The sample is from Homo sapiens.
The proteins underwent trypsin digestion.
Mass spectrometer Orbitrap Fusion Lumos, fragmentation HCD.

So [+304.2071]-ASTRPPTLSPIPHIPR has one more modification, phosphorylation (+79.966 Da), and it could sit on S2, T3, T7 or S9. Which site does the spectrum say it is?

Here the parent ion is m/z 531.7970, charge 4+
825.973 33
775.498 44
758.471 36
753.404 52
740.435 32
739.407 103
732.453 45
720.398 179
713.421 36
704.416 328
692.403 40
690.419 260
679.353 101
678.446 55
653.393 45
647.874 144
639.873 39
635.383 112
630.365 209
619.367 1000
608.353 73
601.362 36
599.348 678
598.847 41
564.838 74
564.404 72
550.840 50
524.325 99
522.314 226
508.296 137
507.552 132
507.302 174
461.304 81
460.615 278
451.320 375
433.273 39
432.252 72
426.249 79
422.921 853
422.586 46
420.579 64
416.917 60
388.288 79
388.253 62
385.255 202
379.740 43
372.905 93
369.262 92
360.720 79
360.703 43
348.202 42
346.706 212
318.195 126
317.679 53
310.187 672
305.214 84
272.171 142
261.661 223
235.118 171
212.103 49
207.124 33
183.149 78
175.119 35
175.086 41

The assignment to S9 agrees with b7^2 at 508.296 and b8^2 at 564.838, while the assignment to T7 does not. Placement on S9 fits b4^2 at 360.720, b7^2 at 508.296 and b8^2 at 564.838; placement on T3 does not. Placement on S9 fits b4^2 at 360.720, b7^2 at 508.296 and b8^2 at 564.838; placement on S2 does not. Answer: S9 ([+304.2071]-ASTRPPTLS[+79.9663]PIPHIPR).

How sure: 0.99
Fragment matches:
175.119 y1
207.124 internal-PH-28
235.118 internal-PH
261.661 y4^2
272.171 y2
305.214 intact tag
310.187 y5^2
348.202 internal-IPH
360.720 b4^2
385.255 y3
507.302 precursor-98^4
507.552 precursor-98^4+i
508.296 b7^2
522.314 y4
564.838 b8^2
599.348 b9-98^2
619.367 y5
647.874 b10-98^2
704.416 b11-98^2
732.453 y6
753.404 b11^2
825.973 y15-98^2